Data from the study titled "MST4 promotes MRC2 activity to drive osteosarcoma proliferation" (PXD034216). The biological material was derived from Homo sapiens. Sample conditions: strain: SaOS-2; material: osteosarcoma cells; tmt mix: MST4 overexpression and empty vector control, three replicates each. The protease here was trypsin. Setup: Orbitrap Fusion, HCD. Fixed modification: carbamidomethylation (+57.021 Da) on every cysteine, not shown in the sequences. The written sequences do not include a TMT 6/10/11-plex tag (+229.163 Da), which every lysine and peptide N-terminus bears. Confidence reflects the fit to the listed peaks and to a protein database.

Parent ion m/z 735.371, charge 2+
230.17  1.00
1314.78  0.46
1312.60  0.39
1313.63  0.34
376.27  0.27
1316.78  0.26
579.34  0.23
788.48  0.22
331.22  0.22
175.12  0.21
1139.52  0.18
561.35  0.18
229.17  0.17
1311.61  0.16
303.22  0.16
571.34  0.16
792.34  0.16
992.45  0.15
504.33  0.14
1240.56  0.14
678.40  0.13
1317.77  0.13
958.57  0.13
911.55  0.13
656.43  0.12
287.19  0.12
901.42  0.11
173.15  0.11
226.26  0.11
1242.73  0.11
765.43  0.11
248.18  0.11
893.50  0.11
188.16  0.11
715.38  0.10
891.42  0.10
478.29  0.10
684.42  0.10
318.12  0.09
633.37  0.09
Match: TFTVSQAGNCR
Confidence: secure
PTMs: only the fixed ones
Molecular formula: C58[13C]4H101N18[15N]O20S
Calculated mass: 1468.7296 Da
Protein: E3 ubiquitin-protein ligase RFWD3 (RFWD3, Q6PCD5)
Location: 441-451
Observed mass: 1468.727 Da
Residues whose order the peaks leave open: A7-C10
What each peak is:
* 175.12 = y(1)
* 792.34 = y(7)
* 891.42 = y(8)
* 992.45 = y(9)
* 1139.52 = y(10)
* 331.22 = b(1)
* 478.29 = b(2)
* 579.34 = b(3)
* 678.40 = b(4)
* 765.43 = b(5)
* 893.50 = b(6)
* 318.12 = y(2)-17
* 303.22 = a(1)
* 230.17 = whole tag